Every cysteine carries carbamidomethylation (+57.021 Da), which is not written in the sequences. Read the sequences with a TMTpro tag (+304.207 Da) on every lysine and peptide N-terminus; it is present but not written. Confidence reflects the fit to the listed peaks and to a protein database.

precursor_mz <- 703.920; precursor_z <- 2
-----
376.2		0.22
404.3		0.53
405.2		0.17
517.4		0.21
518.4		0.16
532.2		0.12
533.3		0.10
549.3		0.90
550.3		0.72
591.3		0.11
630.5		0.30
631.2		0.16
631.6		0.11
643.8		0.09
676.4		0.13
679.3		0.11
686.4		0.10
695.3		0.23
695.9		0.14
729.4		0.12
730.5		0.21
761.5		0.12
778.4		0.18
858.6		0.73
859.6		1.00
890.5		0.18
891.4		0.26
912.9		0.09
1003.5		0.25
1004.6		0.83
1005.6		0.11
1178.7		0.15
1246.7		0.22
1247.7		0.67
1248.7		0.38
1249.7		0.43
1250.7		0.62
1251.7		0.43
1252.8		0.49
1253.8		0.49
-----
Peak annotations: 549.3 (y4) | 890.5 (y7) | 1003.5 (y8) | 404.3 (b1) | 517.4 (b2) | 630.5 (b3) | 729.4 (b4) | 858.6 (b5) | 532.2 (y4-NH3) | 376.2 (a1) | 695.9 (p-NH3(2+)) | 405.2 (b1 isotope)
Peptide: VLLVEPNYR (99%)
Formula: C59[13C]7H108N14[15N]2O17
Calculated mass: 1405.8254 Da
Share of listed intensity explained: 31%
Cleavages seen: 5 of 8
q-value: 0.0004

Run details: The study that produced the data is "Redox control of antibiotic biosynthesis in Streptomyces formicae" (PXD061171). The sample derives from Streptomyces formicae. Sample details: material: whole-cell biomass; medium: SFM agar; time: 5 days growth. The enzyme used for digestion was trypsin. Instrument: Orbitrap Eclipse; fragmentation: CID. Fragments were measured at unit resolution, so match them within 0.5 m/z.